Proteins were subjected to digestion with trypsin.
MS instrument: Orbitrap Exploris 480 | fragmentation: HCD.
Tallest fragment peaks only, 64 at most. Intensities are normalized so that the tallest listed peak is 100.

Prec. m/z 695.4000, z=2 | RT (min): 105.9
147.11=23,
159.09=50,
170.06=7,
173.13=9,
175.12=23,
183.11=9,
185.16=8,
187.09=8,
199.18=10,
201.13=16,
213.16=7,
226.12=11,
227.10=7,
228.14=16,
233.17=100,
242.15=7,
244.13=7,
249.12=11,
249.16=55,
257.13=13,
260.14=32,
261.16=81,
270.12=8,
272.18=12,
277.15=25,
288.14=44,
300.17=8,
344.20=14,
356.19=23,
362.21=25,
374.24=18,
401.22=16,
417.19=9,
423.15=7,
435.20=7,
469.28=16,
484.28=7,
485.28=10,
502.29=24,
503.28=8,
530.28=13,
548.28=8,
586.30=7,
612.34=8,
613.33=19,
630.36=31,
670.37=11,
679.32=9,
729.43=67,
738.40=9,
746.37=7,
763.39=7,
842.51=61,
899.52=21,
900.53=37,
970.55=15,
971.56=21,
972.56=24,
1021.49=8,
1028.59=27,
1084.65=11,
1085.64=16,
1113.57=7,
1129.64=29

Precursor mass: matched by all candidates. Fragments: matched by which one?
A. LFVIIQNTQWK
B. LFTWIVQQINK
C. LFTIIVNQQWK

Answer: B
b and y ions matched in the spectrum: 3 for A, 11 for B and 5 for C.

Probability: 0.99
Peaks accounted for:
a2+	233.17
b2+	261.16
y6+	729.43
y7+	842.51
imm W	159.09
internal TW	288.14
internal TW-CO	260.14
y5+	630.36
b9+	1129.64
y8+	1028.59
b3+	362.21
y4+	502.29
internal VQQ	356.19
y1+	147.11
y5-NH3+	613.33
y3+	374.24
internal IVQQ	469.28
internal VQ	228.14
internal TWI	401.22
b3-H2O+	344.20
b4-H2O+	530.28
internal QQ	257.13
internal FT	249.12
y4-NH3+	485.28
internal TW-H2O	270.12
internal IV-CO	185.16
b4+	548.28
y2-NH3+	244.13
internal IV	213.16
internal QI	242.15